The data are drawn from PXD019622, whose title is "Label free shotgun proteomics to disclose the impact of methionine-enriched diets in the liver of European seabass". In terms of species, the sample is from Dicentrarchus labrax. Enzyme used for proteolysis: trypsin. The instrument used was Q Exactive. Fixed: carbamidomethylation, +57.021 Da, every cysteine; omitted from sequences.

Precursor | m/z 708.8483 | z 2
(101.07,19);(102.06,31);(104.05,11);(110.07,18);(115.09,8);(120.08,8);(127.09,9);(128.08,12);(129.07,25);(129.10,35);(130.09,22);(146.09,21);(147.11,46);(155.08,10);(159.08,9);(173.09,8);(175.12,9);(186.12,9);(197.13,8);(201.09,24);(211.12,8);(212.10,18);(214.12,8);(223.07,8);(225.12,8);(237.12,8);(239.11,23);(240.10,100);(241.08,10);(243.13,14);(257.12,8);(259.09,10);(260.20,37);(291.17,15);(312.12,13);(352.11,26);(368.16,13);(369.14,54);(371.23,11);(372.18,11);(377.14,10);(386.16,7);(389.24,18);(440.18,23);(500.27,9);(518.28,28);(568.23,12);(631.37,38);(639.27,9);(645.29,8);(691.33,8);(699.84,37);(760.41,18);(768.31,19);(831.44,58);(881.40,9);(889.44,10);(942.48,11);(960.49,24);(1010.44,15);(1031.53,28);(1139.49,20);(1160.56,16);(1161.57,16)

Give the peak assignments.
147.11,y1
260.20,y2
389.24,y3
518.28,y4
631.37,y5
760.41,y6
831.44,y7
960.49,y8
1031.53,y9
1160.56,y10
257.12,b2
386.16,b3
129.10,y1-18
130.09,y1-17
371.23,y3-18
500.27,y4-18
942.48,y8-18
239.11,b2-18
240.10,b2-17
368.16,b3-18
369.14,b3-17
440.18,b4-17
568.23,b5-18
639.27,b6-18
768.31,b7-18
881.40,b8-18
1010.44,b9-18
1139.49,b10-18
101.07,a1
699.84,precursor-18(2+)
173.09,int. EA-28
201.09,int. EA
225.12,int. EL-18
241.08,int. EE-18
243.13,int. EL
259.09,int. EE
372.18,int. ELE
102.06,Imm-E
1161.57,y10 iso1

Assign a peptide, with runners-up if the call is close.
QQEAEAELEELK - 0.99